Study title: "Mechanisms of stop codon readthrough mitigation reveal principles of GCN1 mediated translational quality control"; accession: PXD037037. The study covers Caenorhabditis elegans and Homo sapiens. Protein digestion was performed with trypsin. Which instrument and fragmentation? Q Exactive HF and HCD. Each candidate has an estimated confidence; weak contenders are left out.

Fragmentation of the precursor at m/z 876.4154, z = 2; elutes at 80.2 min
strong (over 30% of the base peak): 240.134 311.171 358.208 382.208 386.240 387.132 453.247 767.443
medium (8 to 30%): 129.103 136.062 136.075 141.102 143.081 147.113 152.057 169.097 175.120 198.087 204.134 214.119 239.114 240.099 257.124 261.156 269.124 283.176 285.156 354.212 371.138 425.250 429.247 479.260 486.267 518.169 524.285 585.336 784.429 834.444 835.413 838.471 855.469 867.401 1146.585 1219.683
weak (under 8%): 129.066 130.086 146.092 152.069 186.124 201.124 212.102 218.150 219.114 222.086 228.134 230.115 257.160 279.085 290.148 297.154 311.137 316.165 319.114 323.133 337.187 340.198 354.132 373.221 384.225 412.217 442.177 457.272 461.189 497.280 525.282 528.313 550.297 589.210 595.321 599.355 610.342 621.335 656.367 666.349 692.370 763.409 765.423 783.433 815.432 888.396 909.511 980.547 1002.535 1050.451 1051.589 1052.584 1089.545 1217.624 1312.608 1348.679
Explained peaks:
| m/z | ion |
|---|---|
| 147.113 | y1 +K |
| 204.134 | y2 +G |
| 261.156 | y3 +G |
| 358.208 | y4 +P |
| 429.247 | y5 +A |
| 486.267 | y6 +G |
| 585.336 | y7 +V |
| 656.367 | y8 +A |
| 784.429 | y10 +GA |
| 855.469 | y11 +A |
| 1002.535 | y12 +F |
| 1146.585 | y14 +GS |
| 1217.624 | y15 +A |
| 1348.679 | y16 +M |
| 257.124 | b2 +QQ |
| 129.103 | y1-H2O |
| 130.086 | y1-NH3 |
| 186.124 | y2-H2O |
| 340.198 | y4-H2O |
| 412.217 | y5-NH3 |
| 239.114 | b2-H2O |
| 240.099 | b2-NH3 |
| 387.132 | b3-NH3 |
| 518.169 | b4-NH3 |
| 589.210 | b5-NH3 |
| 867.401 | prec-H2O²⁺ |
| 212.102 | internal PGG |
| 228.134 | internal AVG |
Best match: QQM[Oxidation]MAGSFAGAAVGAPGGK 55% / QQMM[Oxidation]AGSFAGAAVGAPGGK 40%
The site of the modification is ambiguous.
Taxon: Caenorhabditis elegans